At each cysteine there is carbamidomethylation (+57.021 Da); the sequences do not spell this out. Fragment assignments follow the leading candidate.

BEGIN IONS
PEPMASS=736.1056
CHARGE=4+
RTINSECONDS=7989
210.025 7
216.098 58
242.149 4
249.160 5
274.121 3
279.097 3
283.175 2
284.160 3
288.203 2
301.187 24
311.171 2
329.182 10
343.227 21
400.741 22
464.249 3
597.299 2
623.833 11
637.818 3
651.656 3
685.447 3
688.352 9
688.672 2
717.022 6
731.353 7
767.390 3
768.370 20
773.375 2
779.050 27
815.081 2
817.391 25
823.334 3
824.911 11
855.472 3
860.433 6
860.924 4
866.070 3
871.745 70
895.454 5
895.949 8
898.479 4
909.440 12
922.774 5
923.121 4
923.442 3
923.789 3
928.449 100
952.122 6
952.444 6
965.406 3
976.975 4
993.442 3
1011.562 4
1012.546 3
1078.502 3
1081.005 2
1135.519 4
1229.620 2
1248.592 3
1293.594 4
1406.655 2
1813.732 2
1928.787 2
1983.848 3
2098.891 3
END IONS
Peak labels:
928.449 y23+++
871.745 y21+++
216.098 b3
779.050 y19+++
817.391 y20+++
301.187 a4
400.741 y6++
343.227 y5++
768.370 y12++
909.440 y22+++
623.833 y10++
824.911 y13++
329.182 b4
688.352 y11++
895.949 y15++
952.122 y24+++
717.022 y18+++
860.433 y14++
1293.594 b12
898.479 y7-NH3
1011.562 y8-NH3
242.149 internal-QL
274.121 internal-WS
279.097 internal-YD
685.447 y5
311.171 b4-H2O
288.203 y2
Peptide call: SAGLYDWSRDAALCESMLDDRQLLR (prob. 99%)
Calculated mass: 2940.3858 Da
Mass error: +2.5 ppm
Cleavages seen: 16 of 24
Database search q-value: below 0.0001
Organism: Leishmania tarentolae

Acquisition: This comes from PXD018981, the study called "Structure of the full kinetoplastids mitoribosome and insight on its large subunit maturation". Species in the dataset: Leishmania tarentolae and Trypanosoma cruzi cruzi. The digest was prepared with trypsin. Measured on Q Exactive (HCD).